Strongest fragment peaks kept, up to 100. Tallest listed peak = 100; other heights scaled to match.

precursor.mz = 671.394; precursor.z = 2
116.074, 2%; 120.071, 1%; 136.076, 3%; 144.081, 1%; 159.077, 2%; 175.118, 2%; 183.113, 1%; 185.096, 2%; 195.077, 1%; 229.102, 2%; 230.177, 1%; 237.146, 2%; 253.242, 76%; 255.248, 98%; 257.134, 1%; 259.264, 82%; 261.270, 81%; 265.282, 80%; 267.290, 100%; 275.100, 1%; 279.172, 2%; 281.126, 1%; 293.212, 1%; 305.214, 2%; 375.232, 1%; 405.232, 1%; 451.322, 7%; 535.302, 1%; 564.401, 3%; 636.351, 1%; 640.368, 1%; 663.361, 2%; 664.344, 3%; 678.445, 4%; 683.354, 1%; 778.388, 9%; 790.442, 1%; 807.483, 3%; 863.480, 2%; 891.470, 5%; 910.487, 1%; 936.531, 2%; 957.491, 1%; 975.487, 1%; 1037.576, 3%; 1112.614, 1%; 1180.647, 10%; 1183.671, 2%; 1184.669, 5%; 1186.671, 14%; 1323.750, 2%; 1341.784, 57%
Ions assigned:
  305.21 intact tag
  451.32 y1
  535.30 b2
  564.40 y2
  663.36 b4
  778.39 b5
  807.48 y5
  863.48 a6
  891.47 b6
  936.53 y6
  1341.78 p
Best candidate: (+304.21)-TEGADLK(+304.21) 90%
PTMs: a TMTpro tag on the N-terminus and a TMTpro tag on K7; Chemical formula: C46[13C]14H102N10[15N]4O19; Backbone bonds with an ion: 5 of 6; Measured neutral mass: 1340.773 Da; Residues the ladder does not order: G3-A4

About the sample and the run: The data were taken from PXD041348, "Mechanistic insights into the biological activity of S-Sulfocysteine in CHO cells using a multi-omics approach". The biological source of the sample is Cricetulus griseus. The sample: run type: fraction series; strain: CHO-K1 GS; material: cells; extract: tryptic peptides, high pH reversed-phase fraction; fraction: fraction 1. Protein cleavage by trypsin. Run on timsTOF Pro.